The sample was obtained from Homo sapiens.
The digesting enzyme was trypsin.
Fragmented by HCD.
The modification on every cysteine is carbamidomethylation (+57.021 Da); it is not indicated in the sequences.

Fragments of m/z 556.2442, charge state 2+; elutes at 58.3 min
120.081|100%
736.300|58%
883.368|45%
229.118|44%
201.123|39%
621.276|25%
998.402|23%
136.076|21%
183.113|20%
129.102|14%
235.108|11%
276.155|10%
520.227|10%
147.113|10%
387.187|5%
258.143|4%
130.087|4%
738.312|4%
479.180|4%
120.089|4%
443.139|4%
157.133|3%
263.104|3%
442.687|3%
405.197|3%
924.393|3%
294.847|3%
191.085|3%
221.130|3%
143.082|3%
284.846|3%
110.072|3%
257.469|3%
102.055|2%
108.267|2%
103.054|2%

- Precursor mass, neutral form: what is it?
  Take the m/z, subtract 1.00728, multiply what remains by 2, and you get 1110.474 Da.

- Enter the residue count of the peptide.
  The peptide has 9 residues.

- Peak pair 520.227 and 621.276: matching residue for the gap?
  That is a gap of 101.049, so it matches threonine (T) (residue mass 101.048).

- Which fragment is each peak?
  147.113 -> y(1), 276.155 -> y(2), 405.197 -> y(3), 520.227 -> y(4), 621.276 -> y(5), 736.300 -> y(6), 883.368 -> y(7), 998.402 -> y(8), 229.118 -> b(2), 129.102 -> y(1)-H2O, 130.087 -> y(1)-NH3, 258.143 -> y(2)-H2O, 387.187 -> y(3)-H2O, 201.123 -> a(2), 235.108 -> DF-CO internal, 263.104 -> DF internal, 479.180 -> DFN(deam)T internal, 102.055 -> Imm-E, 120.081 -> Imm-F

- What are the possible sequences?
  LDFN(deam)TDEEK
Match probability: 99%

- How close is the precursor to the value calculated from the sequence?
  The deviation from the calculated m/z of 556.2431 is +1.9 ppm.

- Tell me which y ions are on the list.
  y1, y2, y3, y4, y5, y6, y7 and y8.

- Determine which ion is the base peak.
  Peak m/z 120.081 -> Imm-F: the immonium ion of phenylalanine.